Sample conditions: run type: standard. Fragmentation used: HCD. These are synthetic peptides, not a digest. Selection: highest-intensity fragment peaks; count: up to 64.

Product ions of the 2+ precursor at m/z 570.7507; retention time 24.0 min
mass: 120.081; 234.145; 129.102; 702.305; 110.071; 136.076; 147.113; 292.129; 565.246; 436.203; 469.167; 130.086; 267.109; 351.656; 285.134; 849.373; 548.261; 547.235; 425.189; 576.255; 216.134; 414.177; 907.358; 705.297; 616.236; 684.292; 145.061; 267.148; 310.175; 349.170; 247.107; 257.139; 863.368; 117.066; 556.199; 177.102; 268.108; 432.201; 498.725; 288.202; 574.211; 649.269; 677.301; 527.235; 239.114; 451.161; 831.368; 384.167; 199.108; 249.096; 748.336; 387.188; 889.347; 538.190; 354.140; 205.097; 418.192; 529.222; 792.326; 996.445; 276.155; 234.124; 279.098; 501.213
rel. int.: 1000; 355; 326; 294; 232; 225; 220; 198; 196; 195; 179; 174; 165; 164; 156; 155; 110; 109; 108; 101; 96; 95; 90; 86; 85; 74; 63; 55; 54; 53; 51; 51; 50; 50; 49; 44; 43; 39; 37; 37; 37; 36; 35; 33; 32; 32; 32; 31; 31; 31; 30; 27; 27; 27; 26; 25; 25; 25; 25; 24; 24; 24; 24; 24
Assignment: SGFFHESDSK (99%)
Precursor error: -1.3 ppm
Intensity explained: 84%
Backbone bonds with an ion: 9 of 9
Stretches of unproven order: none
Matched peaks:
110.071: immonium H
117.066: a2
120.081: immonium F
129.102: y1-18
130.086: y1-17
145.061: b2
147.113: y1
177.102: internal GF-28
205.097: internal GF
216.134: y2-18
234.145: y2
239.114: internal HE-28
249.096: internal HE-18
257.139: internal FH-28
267.109: internal HE
285.134: internal FH
292.129: b3
349.170: y3
351.656: y6^2
354.140: internal HES
414.177: internal FHE
418.192: y4-18
425.189: y7^2
432.201: internal FFH
436.203: y4
469.167: internal HESD
498.725: y8^2
527.235: y9^2
547.235: y5-18
548.261: a5
565.246: y5
576.255: b5
677.301: a6
684.292: y6-18
702.305: y6
705.297: b6
792.326: b7
831.368: y7-18
849.373: y7
889.347: b8-18
907.358: b8
996.445: y8